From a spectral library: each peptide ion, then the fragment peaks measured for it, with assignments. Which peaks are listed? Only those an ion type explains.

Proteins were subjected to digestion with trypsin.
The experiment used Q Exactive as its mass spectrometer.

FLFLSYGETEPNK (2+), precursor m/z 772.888
	120.08 100 immonium F
	129.10 12 y1-H2O
	130.09 3 y1-NH3
	136.08 9 immonium Y
	147.11 4 y1
	184.11 1 int PN-CO
	187.07 3 int GE
	201.12 3 int LS
	212.10 14 int PN
	213.09 3 int ET-H2O
	227.10 1 int EP
	231.10 1 int ET
	233.17 69 a2
	244.13 3 y2-NH3
	261.16 58 b2
	308.12 1 int SYG
	330.18 5 int FLS-H2O
	340.20 3 y3-H2O
	341.18 5 y3-NH3
	348.19 3 int FLS
	358.21 48 y3
	408.23 5 b3
	469.24 5 y4-H2O
	588.30 3 y5
	717.34 1 y6
	937.43 8 y8
	1024.46 13 y9
	1137.54 3 y10
	1284.62 7 b11
Match probability: 99%